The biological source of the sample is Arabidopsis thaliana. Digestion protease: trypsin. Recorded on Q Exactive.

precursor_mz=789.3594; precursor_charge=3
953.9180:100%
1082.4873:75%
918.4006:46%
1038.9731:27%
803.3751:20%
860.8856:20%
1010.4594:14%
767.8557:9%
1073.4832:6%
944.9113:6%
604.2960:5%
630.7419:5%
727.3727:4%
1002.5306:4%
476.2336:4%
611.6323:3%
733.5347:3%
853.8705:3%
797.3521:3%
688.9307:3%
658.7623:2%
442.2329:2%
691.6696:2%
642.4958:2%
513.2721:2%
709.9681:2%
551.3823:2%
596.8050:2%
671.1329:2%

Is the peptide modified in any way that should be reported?
Negative.

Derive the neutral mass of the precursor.
By the relation M = (m/z − 1.00728) × 3, M is 2365.056 Da.

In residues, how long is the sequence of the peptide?
Peptide length = 23 residues.

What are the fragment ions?
953.9180	y18++
1082.4873	y21++
918.4006	y17++
1038.9731	y20++
803.3751	y15++
860.8856	y16++
1010.4594	y19++
767.8557	y14++
1073.4832	y21-H2O++
944.9113	y18-H2O++
604.2960	y6
1002.5306	y9
476.2336	y4
442.2329	b5-H2O
513.2721	b6-H2O

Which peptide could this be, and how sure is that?
TTSGLADDASNSEDRLEGAAEEK, confident

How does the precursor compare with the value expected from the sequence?
The calculated m/z equals 789.3578; accordingly, the error equals +2.0 ppm.

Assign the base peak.
m/z 953.9180 = y18++; the last 18 residues (ADDASNSEDRLEGAAEEK), charge 2+.

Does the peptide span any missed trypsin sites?
It contains 1, located after R15.